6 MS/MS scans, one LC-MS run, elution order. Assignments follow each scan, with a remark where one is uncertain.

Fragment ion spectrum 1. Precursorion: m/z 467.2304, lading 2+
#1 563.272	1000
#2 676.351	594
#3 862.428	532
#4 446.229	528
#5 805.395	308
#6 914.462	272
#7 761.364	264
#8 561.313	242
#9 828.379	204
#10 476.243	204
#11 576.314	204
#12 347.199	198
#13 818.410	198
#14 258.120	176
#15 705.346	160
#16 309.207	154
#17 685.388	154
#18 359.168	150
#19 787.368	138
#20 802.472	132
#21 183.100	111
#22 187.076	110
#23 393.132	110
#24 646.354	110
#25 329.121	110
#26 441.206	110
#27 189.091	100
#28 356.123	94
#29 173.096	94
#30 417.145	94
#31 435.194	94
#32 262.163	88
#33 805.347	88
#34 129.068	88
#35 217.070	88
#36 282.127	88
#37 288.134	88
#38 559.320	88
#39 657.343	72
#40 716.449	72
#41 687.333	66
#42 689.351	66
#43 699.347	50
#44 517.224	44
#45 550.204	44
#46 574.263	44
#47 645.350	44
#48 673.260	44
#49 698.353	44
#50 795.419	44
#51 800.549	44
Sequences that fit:
1) AGEISEAEK, 95%
Mods: none
Precursor error: +1.2 ppm
Bonds covered: 7 of 8
Precursor neutral mass: 932.446 Da
Identified fragments: y3 at 347.199; y4 at 476.243; y5 at 563.272; y6 at 676.351; y7 at 805.395; y8 at 862.428; b2 at 129.068; b8 at 787.368

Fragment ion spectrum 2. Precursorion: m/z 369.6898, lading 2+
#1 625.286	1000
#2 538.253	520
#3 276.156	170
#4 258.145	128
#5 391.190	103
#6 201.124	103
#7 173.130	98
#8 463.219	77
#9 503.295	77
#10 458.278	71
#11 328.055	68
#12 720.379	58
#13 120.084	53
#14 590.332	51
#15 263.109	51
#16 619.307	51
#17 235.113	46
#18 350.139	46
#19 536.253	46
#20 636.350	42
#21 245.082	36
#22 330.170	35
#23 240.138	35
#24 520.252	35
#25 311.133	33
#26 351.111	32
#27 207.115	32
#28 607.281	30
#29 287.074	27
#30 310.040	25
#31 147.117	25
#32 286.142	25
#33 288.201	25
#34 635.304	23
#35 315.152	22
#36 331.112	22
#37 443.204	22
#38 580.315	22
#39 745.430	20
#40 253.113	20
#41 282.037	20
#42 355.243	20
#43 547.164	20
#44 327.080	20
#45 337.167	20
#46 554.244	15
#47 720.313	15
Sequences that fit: no peptide assigned
Precursor neutral mass: 737.365 Da

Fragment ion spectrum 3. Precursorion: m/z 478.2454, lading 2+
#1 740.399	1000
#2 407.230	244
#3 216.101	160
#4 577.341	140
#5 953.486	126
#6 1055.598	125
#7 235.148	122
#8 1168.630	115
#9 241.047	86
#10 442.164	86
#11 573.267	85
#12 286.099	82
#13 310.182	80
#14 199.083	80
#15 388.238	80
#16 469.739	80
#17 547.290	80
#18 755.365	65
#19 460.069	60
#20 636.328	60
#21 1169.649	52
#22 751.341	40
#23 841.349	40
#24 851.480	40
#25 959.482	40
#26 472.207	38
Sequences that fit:
1) SQYGLPYK, 70%
2) none of these, 30%
Precursor neutral mass: 954.476 Da
Identified fragments: y2 at 310.182; y3 at 407.230; y5 at 577.341; y6 at 740.399; b2 at 216.101; p-NH3++ at 469.739

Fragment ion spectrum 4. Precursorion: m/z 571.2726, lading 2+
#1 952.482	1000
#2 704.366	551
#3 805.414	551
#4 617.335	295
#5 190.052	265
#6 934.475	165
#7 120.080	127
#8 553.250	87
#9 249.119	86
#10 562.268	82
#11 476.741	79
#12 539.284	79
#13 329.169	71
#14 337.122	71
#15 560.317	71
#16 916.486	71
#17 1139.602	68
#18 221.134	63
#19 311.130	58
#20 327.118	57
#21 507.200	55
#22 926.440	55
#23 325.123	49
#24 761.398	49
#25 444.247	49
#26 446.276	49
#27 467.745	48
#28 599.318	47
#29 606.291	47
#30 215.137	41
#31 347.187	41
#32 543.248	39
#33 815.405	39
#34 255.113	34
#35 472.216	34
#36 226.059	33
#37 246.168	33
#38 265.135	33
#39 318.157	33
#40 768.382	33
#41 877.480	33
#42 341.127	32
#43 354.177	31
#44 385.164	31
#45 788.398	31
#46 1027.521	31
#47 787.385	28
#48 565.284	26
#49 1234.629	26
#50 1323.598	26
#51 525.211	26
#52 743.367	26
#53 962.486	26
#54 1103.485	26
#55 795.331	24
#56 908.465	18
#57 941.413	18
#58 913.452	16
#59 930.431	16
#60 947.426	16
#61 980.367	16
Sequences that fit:
1) (ac)-M(ox)FTSGNVTAR, 99%
Mods: acetylation on the N-terminus and oxidation on M1
Precursor error: +6.4 ppm
Bonds covered: 7 of 9
Precursor neutral mass: 1140.531 Da
Identified fragments: y4 at 446.276; y5 at 560.317; y6 at 617.335; y7 at 704.366; y8 at 805.414; y9 at 952.482; y9++ at 476.741; b1 at 190.052; b2 at 337.122; b7 at 795.331; y6-H2O at 599.318; y8-NH3 at 788.398; y9-H2O at 934.475; y9-H2O++ at 467.745; b4-H2O at 507.200; p-H2O++ at 562.268; Imm-F at 120.080

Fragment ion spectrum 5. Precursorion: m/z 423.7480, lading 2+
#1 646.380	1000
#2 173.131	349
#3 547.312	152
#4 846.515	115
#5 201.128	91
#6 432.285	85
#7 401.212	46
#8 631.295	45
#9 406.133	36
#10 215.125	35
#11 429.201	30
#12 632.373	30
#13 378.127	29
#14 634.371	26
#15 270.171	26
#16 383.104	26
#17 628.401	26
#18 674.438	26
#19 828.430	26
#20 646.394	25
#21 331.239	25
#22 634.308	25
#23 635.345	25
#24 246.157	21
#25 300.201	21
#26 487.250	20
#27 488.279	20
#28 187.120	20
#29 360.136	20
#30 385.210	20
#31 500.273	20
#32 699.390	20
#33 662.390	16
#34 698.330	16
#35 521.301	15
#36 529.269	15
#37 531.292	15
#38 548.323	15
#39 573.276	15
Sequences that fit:
1) SIVDTLAK, 60%
2) none of these, 40%
Precursor neutral mass: 845.481 Da
Identified fragments: y3 at 331.239; y4 at 432.285; y5 at 547.312; y6 at 646.380; a2 at 173.131

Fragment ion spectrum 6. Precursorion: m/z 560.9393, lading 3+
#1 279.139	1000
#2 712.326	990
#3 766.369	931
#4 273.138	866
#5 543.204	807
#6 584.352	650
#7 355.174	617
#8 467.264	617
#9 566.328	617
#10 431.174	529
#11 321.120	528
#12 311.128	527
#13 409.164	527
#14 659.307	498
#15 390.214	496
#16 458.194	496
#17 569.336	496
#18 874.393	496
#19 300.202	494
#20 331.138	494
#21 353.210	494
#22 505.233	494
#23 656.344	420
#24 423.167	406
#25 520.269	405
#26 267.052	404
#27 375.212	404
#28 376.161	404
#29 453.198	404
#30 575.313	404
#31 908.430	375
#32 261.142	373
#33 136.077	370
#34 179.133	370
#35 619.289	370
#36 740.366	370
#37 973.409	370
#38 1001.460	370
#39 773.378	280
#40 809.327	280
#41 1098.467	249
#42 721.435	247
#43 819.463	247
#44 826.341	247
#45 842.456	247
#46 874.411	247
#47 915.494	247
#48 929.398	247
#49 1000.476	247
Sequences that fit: no reliable match
Precursor neutral mass: 1679.796 Da

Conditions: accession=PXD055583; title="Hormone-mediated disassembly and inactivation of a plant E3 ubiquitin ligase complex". This one is from Arabidopsis thaliana. Enzyme: trypsin. Instrument = TripleTOF 5600.